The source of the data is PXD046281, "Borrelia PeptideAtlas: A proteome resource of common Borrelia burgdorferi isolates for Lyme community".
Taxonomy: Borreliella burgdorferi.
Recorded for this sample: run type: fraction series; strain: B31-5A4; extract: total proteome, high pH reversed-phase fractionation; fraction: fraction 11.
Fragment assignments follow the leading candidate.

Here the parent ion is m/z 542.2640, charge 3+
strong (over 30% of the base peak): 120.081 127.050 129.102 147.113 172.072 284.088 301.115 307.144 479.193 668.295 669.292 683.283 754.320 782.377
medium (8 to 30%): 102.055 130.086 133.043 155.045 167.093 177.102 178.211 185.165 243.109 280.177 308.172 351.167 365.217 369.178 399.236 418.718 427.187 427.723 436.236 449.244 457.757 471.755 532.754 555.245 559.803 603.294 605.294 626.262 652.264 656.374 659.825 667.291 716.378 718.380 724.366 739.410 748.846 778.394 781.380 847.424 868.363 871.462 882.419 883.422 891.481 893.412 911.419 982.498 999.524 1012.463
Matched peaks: y1 = 147.11 | y2 = 307.14 | y4 = 479.19 | y5 = 626.26 | y6 = 683.28 | y7 = 754.32 | y8 = 868.36 | y13++ = 748.85 | b5 = 656.37 | b7 = 871.46 | b7++ = 436.24 | b8++ = 471.76 | b9 = 999.52 | b12++ = 659.83 | y1-H2O = 129.10 | y1-NH3 = 130.09 | b6-H2O = 739.41 | b7-NH3++ = 427.72 | b9-NH3 = 982.50 | int(NAG) = 243.11 | int(LRE) = 399.24 | imm. E = 102.06 | imm. F = 120.08 | imm. C(cam) = 133.04
Sequence: KLREETNAGFGDC[Carbamidomethyl]K (confidence 99%)
Calculated mass: 1623.7675 Da | Bonds covered: 9 of 13 | Order taken from the database: L2-E5, G11-D12